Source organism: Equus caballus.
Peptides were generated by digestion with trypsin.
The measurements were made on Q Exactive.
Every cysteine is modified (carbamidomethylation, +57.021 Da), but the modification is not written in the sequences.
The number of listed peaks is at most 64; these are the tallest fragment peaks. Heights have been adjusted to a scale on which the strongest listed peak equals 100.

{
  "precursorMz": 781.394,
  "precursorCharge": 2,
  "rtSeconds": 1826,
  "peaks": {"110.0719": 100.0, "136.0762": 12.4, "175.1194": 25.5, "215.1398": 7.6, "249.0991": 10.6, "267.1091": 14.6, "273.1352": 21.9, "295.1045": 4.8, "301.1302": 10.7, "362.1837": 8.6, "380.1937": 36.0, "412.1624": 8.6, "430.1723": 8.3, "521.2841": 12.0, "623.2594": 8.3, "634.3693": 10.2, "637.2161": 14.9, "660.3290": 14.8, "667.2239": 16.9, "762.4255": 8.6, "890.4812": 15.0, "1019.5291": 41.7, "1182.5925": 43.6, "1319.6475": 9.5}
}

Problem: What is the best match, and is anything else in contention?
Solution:
1. IEHYEQQIQAFR (99%)

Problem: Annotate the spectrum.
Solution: Imm-H 110.0719 | Imm-Y 136.0762 | y1 175.1194 | a2 215.1398 | EH-H2O internal 249.0991 | EH internal 267.1091 | HY-CO internal 273.1352 | HY internal 301.1302 | b3-H2O 362.1837 | b3 380.1937 | EHY-H2O internal 412.1624 | EHY internal 430.1723 | y4 521.2841 | y5 634.3693 | y10^2+ 660.3290 | y6 762.4255 | y7 890.4812 | y8 1019.5291 | y9 1182.5925 | y10 1319.6475